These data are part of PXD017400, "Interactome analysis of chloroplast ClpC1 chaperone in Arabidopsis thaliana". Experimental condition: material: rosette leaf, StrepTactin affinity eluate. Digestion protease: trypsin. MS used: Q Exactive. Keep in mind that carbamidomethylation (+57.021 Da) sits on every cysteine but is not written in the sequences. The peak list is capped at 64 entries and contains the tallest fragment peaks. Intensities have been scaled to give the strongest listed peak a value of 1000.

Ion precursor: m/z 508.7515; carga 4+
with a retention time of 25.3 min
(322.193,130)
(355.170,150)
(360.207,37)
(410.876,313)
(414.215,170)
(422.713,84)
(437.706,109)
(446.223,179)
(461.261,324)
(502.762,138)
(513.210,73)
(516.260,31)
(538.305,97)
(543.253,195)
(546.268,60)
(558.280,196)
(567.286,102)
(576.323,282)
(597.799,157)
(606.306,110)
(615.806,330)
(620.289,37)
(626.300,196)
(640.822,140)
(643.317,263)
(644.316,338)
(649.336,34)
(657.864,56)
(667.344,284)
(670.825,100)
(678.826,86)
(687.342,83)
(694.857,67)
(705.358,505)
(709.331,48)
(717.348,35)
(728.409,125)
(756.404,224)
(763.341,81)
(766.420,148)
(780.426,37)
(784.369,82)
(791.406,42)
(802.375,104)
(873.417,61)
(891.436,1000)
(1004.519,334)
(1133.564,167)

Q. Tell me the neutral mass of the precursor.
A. Using (m/z − 1.00728) × 4, the mass is 2030.977 Da.

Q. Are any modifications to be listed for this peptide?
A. Modifications to report: none.

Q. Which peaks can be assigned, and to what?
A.
410.88,y10 3+
414.22,b3
437.71,y7-NH3 2+
446.22,y7 2+
502.76,y8 2+
543.25,b4
558.28,y9-H2O 2+
567.29,y9 2+
615.81,y10 2+
626.30,b5-H2O
644.32,b5
687.34,y6-H2O
694.86,y12 2+
705.36,y6
784.37,b7-H2O
802.38,b7
873.42,y7-H2O
891.44,y7
1004.52,y8
1133.56,y9

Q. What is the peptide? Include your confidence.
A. IHYETTGPEIWEDTRGK 99%

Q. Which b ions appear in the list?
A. b3, b4, b5 and b7.

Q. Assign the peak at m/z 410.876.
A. m/z 410.876 is identified as y10 3+, representing the last 10 residues (PEIWEDTRGK), charge 3+.

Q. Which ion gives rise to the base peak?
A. The peak at m/z 891.436 comes from y7, that is, the last 7 residues (WEDTRGK), charge 1+.

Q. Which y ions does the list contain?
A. y6, y7, y8, y9, y10 and y12.